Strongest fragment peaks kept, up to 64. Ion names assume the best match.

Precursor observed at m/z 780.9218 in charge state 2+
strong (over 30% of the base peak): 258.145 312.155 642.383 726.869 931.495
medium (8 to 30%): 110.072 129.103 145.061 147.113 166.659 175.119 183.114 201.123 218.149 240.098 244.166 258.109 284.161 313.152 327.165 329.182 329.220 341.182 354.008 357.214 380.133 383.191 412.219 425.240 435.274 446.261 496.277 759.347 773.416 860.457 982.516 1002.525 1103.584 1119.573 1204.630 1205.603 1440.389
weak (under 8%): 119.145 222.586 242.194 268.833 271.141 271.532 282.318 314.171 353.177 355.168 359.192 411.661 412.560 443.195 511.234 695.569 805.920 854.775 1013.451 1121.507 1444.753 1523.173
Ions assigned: b3 = 258.145, y6 = 642.383, y9 = 931.495, internal-PVD = 312.155, y8 = 860.457, y12 = 1204.630, y10 = 1002.525, internal-PVDI = 425.240, b4 = 357.214, y11 = 1103.584, y1 = 147.113, y2-NH3 = 201.123, y4 = 446.261, y2 = 218.149, a4 = 329.220, internal-PVDIA = 496.277, y1-H2O = 129.103, b2 = 145.061, internal-MPVD = 443.195
Call: SGLVTTAASMPVDIAK (near certain)
Elemental formula: C67H117N17O23S | Error: +3.9 ppm | Intensity explained: 52% | Backbone bonds with an ion: 11 of 15 | From protein: Mitochondrial 2-oxoglutarate/malate carrier protein (SLC25A11, Q02978) | Taxon: Homo sapiens | Observed mass: 1559.829 Da | Order not shown by the fragments: S1-G2, S9-M10, P11-V12, D13-I14

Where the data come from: The sample was taken from Homo sapiens. Sample details: clinical group: histologically normal; time: adult; material: kidney; extract: basic reversed-phase peptide fractionation; method: basic reversed-phase fractionation, LTQ Orbitrap Velos; fraction: 20. The technique used to fragment the peptides was HCD.